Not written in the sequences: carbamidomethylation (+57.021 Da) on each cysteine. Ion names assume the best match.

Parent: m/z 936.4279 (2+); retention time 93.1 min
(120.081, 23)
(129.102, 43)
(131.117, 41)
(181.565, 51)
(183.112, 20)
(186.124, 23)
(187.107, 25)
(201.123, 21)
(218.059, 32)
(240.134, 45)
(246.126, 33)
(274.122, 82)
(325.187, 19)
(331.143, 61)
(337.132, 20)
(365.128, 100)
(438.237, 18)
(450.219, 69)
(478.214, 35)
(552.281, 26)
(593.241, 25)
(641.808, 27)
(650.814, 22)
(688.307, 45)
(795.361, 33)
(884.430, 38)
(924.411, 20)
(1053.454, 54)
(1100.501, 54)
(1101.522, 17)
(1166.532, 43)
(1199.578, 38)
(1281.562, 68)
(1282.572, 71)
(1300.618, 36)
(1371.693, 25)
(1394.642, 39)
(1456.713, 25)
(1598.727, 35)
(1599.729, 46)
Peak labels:
| m/z | ion |
|---|---|
| 438.237 | y4 |
| 552.281 | y5 |
| 795.361 | y7 |
| 924.411 | y8 |
| 1053.454 | y9 |
| 1166.532 | y10 |
| 1281.562 | y11 |
| 1394.642 | y12 |
| 1598.727 | y14 |
| 274.122 | b2 |
| 331.143 | b3 |
| 478.214 | b4 |
| 688.307 | b6-H2O |
| 246.126 | a2 |
| 450.219 | a4 |
| 365.128 | int. CGF |
| 120.081 | F immonium |
| 1282.572 | y11 isotope |
| 1599.729 | y14 isotope |
Peptide call: ICGFLDIEENENSGKF, probability 0.99
Formula: C81H122N20O29S; Precursor mass error: +0.3 ppm; Matched intensity: 58%; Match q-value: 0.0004; Organism: Homo sapiens; Precursor neutral mass: 1870.841 Da

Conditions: Species sampled: Homo sapiens. Proteins were digested with chymotrypsin. Instrument = Orbitrap Eclipse; fragmentation = HCD.